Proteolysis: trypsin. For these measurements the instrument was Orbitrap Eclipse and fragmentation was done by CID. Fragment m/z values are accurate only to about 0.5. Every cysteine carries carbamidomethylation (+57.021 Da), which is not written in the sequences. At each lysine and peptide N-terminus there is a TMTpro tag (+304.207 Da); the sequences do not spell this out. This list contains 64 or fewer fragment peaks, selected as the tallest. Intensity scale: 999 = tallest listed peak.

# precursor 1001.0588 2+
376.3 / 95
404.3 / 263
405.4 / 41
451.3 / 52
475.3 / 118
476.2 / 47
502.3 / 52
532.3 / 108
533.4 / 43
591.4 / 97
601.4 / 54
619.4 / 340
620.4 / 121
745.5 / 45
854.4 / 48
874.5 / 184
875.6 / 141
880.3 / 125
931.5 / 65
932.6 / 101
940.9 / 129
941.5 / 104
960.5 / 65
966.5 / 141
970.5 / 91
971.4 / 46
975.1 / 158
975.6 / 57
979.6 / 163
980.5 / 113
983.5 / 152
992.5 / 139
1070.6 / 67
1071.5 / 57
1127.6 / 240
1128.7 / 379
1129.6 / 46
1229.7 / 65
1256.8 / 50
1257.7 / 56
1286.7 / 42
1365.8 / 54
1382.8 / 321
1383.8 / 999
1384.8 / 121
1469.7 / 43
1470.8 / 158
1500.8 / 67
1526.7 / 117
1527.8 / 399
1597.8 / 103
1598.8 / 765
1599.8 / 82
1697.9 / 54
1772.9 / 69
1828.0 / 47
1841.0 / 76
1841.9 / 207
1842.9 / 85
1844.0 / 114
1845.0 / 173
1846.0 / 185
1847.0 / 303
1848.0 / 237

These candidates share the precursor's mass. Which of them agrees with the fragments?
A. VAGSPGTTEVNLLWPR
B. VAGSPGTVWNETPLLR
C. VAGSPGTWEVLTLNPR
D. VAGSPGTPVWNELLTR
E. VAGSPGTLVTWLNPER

Choice D, VAGSPGTPVWNELLTR. The matched b and y ions number 11 for A, 10 for B, 11 for C, 16 for D and 11 for E.

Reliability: 99%
Peaks accounted for:
a1	376.3
b1	404.3
b1 isotope	405.4
b2	475.3
b2 isotope	476.2
y4	502.3
b3	532.3
b3 isotope	533.4
a4	591.4
b4-H2O	601.4
b4	619.4
b4 isotope	620.4
b7	874.5
y7	931.5
b9	1070.6
b9 isotope	1071.5
y9	1127.6
b10	1256.8
y12-NH3	1365.8
y12	1382.8
y13	1469.7
y14	1526.7
y15	1597.8